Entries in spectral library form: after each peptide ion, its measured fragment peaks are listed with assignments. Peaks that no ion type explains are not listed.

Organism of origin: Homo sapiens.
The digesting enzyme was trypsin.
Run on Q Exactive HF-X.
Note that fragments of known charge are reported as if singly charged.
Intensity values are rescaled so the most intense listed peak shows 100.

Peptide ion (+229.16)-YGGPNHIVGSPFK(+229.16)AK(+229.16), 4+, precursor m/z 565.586
110.07	100	imm. H
120.08	4	imm. F
136.08	4	imm. Y
157.10	1	int VG
212.10	2	int PN
223.16	4	int HI-CO
230.17	47	tag ion
251.15	2	int HI
365.24	2	a1
376.28	15	y1
393.23	6	b1
419.21	1	b6-H2O^2+
447.31	10	y2
450.26	5	b2
476.32	3	y4^2+
507.28	20	b3
604.33	2	b4
690.38	14	a5
718.37	76	b5
804.57	5	y3
827.44	29	a6
838.41	15	b6-NH3
855.43	33	b6
940.52	3	a7
968.52	2	b7
1048.69	31	y5
1135.73	9	y6
1174.74	2	y7-H2O
1192.75	34	y7
1273.80	3	y8-H2O
1291.82	51	y8
1404.90	10	y9
ID confidence: near certain

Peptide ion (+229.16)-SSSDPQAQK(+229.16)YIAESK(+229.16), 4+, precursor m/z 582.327
101.07	9	imm. Q
102.06	4	imm. E
136.08	21	imm. Y
230.17	90	tag ion
317.20	4	b1
376.28	31	y1
404.23	3	b2
463.31	23	y2
473.26	3	b3-H2O
491.27	6	b3
557.36	10	int AQK(+229.16)
588.28	2	b4-H2O
592.35	15	y3
606.30	100	b4
648.90	4	y7^2+
663.39	30	y4
703.35	6	b5
712.93	3	y8^2+
720.43	4	int AQK(+229.16)Y
776.47	6	y5
782.47	4	int PQAQK(+229.16)
831.41	7	b6
902.44	4	b7
939.54	3	y6
1359.77	4	a9
1370.74	3	b9-NH3
1387.76	11	b9
1407.83	3	y8-NH3
1495.90	10	y9
1522.83	3	a10
1550.83	4	b10
ID confidence: near certain

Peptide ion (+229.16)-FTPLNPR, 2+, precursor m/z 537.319
112.09	5	imm. R-NH3
120.08	18	imm. F
158.09	9	y1-NH3
175.12	26	y1
230.17	100	tag ion
255.15	13	y2-NH3
272.17	8	y2
349.24	4	a1
369.19	4	y3-NH3
377.24	8	b1
450.29	3	a2
478.29	14	b2
579.33	2	y5-NH3
596.35	6	y5
660.43	3	a4
688.43	5	b4
697.40	2	y6
802.47	5	b5
1073.63	22	precursor
ID confidence: very likely

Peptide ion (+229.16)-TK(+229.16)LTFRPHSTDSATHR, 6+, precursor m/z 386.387
110.07	68	imm. H
112.09	8	imm. R-NH3
120.08	16	imm. F
156.59	11	y2^2+
157.11	3	y1-H2O
158.09	6	y1-NH3
161.09	5	int ST-CO
171.08	8	int ST-H2O
175.07	5	int DS-CO
175.12	46	y1
185.06	4	int DS-H2O
189.09	7	int ST
203.07	3	int DS
207.12	4	y3^2+
207.12	8	int PH-CO
217.08	4	int TD
230.17	100	tag ion
235.12	8	int PH
239.11	5	int TH
242.64	4	y4^2+
286.15	10	y5^2+
294.17	4	y2-H2O
295.15	5	y2-NH3
312.18	33	y2
331.22	6	b1
395.22	4	y3-H2O
413.23	27	y3
484.26	11	y4
525.34	3	b5^2+
571.30	17	y5
660.48	34	a2
668.31	4	y6-H2O
686.32	14	y6
688.48	50	b2
773.57	11	a3
801.56	15	b3
874.61	4	a4
902.61	13	b4
1188.75	9	b6-NH3
1205.78	15	b6
1302.83	14	b7
1411.90	73	a8
1439.89	32	b8
1508.91	6	b9-H2O
1724.99	20	b11-H2O
1743.00	38	b11
1812.02	5	b12-H2O
ID confidence: near certain